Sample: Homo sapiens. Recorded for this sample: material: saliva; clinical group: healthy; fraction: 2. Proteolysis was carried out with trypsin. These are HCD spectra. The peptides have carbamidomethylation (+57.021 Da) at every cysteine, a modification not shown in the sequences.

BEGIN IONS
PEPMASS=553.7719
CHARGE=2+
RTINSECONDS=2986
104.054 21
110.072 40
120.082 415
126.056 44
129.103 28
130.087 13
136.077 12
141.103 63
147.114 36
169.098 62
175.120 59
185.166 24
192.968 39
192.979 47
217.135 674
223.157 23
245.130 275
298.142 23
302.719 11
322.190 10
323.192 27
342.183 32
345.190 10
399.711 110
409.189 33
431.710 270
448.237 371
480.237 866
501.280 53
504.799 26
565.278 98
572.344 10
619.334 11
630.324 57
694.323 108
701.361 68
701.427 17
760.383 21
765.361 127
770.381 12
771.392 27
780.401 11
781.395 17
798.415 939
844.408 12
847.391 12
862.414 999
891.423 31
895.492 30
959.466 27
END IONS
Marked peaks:
  862.414 y8
  798.415 y8-64
  480.237 y9^2
  217.135 a2
  120.082 immonium F
  448.237 y9-64^2
  245.130 b2
  431.710 y8^2
  765.361 y7
  399.711 y8-64^2
  694.323 y6
  565.278 y5
  701.361 y7-64
  141.103 internal-PA-28
  169.098 internal-PA
  175.120 y1
  630.324 y6-64
  501.280 y5-64
  409.189 y3
  342.183 b3
  959.466 y9
  298.142 internal-PAE
  104.054 immonium M
  844.408 y8-18
  345.190 y3-64
Interpretation: FPPAEGVSM[+15.9949]R - 0.99
PTMs: oxidation on M9; Theoretical neutral mass: 1105.5226 Da; Precursor error: +6.0 ppm; Explained intensity: 91%; Cleavages seen: 7 of 9; Source protein: Transmembrane protease serine 11B (TMPRSS11B, Q86T26); Location: 119-128; Species: Homo sapiens; Observed mass: 1105.529 Da; Order taken from the database: G6-V7, S8-M9